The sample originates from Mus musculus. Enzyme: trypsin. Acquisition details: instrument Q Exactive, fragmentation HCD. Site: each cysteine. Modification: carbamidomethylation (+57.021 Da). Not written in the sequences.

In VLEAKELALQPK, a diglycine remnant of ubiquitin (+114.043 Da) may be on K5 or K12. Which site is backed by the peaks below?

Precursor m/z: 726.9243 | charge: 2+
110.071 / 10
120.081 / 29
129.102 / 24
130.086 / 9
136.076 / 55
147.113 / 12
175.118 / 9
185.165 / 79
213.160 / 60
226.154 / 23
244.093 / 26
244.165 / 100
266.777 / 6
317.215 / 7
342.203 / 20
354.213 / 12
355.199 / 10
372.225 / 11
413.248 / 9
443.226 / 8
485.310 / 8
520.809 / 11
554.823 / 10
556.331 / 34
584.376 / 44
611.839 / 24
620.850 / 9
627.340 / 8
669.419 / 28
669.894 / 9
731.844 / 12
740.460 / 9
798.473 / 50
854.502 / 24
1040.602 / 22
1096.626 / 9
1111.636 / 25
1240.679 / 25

ion(s): y1 at 147.113, y2 at 244.165 and y7 at 798.473 | fits: K5 | does not fit: K12. The site is K5, and the peptide is written VLEAK[+114.0429]ELALQPK.

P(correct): 99%
Annotation:
mz,ion
129.102,y1-H2O
130.086,y1-NH3
147.113,y1
185.165,a2
213.160,b2
226.154,y2-H2O
244.165,y2
342.203,b3
354.213,y3-H2O
355.199,y3-NH3
372.225,y3
443.226,internal-EAK[+114.0429]
485.310,y4
520.809,y8++
556.331,y9++
611.839,y10-H2O++
620.850,y10++
798.473,y7
1040.602,y8
1111.636,y9
1240.679,y10